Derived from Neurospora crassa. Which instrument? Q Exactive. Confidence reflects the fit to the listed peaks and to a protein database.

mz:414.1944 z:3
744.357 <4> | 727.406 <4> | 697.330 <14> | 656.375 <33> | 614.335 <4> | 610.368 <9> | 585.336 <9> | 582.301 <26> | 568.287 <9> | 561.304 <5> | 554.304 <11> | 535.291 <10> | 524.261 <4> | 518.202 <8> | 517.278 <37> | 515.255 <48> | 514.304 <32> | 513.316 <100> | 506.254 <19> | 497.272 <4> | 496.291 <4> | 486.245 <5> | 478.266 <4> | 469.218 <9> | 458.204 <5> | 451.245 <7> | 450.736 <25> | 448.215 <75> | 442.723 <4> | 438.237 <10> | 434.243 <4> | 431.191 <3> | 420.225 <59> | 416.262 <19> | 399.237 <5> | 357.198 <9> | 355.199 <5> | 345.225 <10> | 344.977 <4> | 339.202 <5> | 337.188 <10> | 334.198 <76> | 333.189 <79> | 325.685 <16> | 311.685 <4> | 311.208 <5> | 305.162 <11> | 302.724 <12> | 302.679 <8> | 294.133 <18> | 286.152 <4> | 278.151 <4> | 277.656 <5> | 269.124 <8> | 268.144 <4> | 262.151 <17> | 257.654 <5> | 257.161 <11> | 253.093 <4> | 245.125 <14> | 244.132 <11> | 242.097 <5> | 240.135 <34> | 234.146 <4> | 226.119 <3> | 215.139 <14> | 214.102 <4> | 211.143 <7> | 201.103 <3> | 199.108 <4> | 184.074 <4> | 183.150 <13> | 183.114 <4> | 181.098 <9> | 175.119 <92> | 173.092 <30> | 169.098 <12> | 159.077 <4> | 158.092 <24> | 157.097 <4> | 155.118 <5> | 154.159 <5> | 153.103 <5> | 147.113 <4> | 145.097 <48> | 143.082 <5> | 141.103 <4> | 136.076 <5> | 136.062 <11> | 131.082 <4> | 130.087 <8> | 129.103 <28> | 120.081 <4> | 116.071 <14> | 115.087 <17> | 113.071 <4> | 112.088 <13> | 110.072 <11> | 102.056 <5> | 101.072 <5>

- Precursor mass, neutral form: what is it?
  Neutral mass: 1239.561 Da; formula: (m/z − 1.00728) × 3.

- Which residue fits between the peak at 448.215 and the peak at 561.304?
  The two peaks differ by 113.089; this matches leucine or isoleucine (L/I), residue mass 113.084.

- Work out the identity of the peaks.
  175.12 -> y1 +R; 262.15 -> y2 +S; 333.19 -> y3 +A; 448.22 -> y4 +D; 561.30 -> y5 +L; 399.24 -> b3 +LER; 158.09 -> y1-NH3; 245.13 -> y2-NH3; 431.19 -> y4-NH3; 450.74 -> y8-H3PO4++; 515.26 -> y9-H3PO4++; 582.30 -> b5-H3PO4; 215.14 -> a2; 102.06 -> imm E; 112.09 -> imm R-NH3; 451.25 -> y8-H3PO4++ 13C

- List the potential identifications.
  LERNS(ph)LDASR
Match confidence: 0.99

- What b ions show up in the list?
  b3.